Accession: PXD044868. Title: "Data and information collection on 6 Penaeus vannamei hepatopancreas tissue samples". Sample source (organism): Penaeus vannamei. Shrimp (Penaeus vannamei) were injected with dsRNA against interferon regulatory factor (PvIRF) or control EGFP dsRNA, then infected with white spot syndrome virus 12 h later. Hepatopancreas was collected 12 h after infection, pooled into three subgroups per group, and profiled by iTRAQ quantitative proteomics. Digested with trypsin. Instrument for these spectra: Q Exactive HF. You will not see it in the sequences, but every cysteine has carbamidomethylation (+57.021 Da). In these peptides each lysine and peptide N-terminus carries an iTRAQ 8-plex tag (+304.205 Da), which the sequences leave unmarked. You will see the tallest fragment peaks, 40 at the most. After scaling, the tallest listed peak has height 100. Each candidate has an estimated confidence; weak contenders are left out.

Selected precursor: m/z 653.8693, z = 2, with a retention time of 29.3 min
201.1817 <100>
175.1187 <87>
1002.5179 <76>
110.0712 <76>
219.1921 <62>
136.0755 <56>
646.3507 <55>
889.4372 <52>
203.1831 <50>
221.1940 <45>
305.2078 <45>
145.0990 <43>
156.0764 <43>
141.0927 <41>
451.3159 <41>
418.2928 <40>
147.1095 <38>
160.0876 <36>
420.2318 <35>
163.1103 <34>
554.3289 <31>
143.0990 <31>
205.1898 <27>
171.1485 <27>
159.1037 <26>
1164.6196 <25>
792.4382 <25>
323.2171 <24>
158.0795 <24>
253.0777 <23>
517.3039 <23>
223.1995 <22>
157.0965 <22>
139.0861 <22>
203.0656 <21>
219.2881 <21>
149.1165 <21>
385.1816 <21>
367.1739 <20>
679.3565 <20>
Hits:
1. LGADEGAITR	0.75
Peak identities: y1 = 175.12, b1 = 418.29, y5 = 517.30, y6 = 646.35, y9 = 889.44